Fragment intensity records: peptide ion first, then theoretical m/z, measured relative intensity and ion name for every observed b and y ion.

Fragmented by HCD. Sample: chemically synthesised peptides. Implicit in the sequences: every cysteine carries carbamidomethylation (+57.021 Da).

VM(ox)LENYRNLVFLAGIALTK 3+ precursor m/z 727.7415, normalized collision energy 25
147.113 2 y1
247.111 28 b2
248.160 5 y2
360.195 5 b3
361.245 5 y3
432.282 3 y4
467.292 10 y9^2
489.238 2 b4
518.748 13 b8^2
545.366 4 y5
575.290 80 b9^2
602.387 43 y6
624.824 57 b10^2
673.424 54 y7
698.358 41 b11^2
708.440 1 y13^2
754.900 19 b12^2
786.508 31 y8
789.972 4 y14^2
790.419 17 b13^2
818.929 6 b14^2
846.993 13 y15^2
910.990 5 b16^2
911.515 27 y16^2
933.577 85 y9
968.057 100 y17^2
1032.645 17 y10
1036.488 2 b8
1041.574 12 y18^2
1149.572 11 b9
1248.641 12 b10
1395.709 2 b11

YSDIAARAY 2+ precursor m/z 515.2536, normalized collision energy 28
182.081 10 y1
251.103 26 b2
253.118 2 y2
332.692 1 y6^2
366.130 39 b3
389.198 1 b7^2
390.206 1 y7^2
409.219 6 y3
479.214 3 b4
480.257 29 y4
550.251 2 b5
551.294 100 y5
664.378 37 y6
777.389 4 b7
779.405 92 y7
848.426 8 b8
866.437 63 y8

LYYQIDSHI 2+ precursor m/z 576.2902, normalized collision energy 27
269.161 10 y2
277.155 48 b2
356.193 15 y3
438.217 16 y7^2
471.220 22 y4
584.304 34 y5
712.362 28 y6
875.426 100 y7
1038.489 15 y8

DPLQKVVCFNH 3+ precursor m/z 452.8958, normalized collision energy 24
156.077 24 y1
213.087 24 b2
270.120 7 y2
289.113 7 y4^2
291.666 2 b5^2
326.171 12 b3
338.647 8 y5^2
341.200 5 b6^2
390.734 3 b7^2
417.188 17 y3
452.229 33 y7^2
454.230 7 b4
516.258 49 y8^2
572.800 100 y9^2
577.219 52 y4
582.325 11 b5
621.327 11 y10^2
676.287 27 y5
681.393 17 b6
775.356 12 y6
780.461 2 b7
903.451 9 y7

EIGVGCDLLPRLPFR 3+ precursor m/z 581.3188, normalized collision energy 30
175.119 3 y1
243.134 4 b2
300.155 2 b3
393.243 3 y6^2
399.224 1 b4
419.240 1 y3
449.785 2 y7^2
506.327 10 y8^2
532.324 1 y4
563.840 5 y9^2
643.856 9 y10^2
672.366 100 y11^2
721.900 7 y12^2
750.411 68 y13^2
785.478 1 y6

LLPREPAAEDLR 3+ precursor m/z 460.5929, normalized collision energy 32
175.119 5 y1
227.175 5 b2
288.203 16 y2
302.158 1 y5^2
324.228 1 b3
386.203 1 y7^2
403.230 4 y3
450.725 1 y8^2
480.329 1 b4
528.775 1 y9^2
532.273 4 y4
546.788 1 b10^2
577.302 100 y10^2
603.310 5 y5
609.372 1 b5
633.844 4 y11^2
674.347 1 y6
771.400 6 y7
777.462 1 b7
900.442 3 y8

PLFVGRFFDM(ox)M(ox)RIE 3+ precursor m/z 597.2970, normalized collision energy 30
148.060 1 y1
211.144 64 b2
335.705 1 b6^2
358.213 15 b3
409.240 1 b7^2
413.675 1 y6^2
417.246 1 y3
457.281 2 b4
482.774 1 b8^2
540.287 2 b9^2
564.281 1 y4
613.805 1 b10^2
638.794 1 y9^2
667.305 18 y10^2
711.316 7 y5
716.839 29 y11^2
765.373 1 b12^2
790.373 100 y12^2
817.472 1 b7
826.343 1 y6
846.915 32 y13^2
973.412 1 y7
1079.567 1 b9
1120.480 1 y8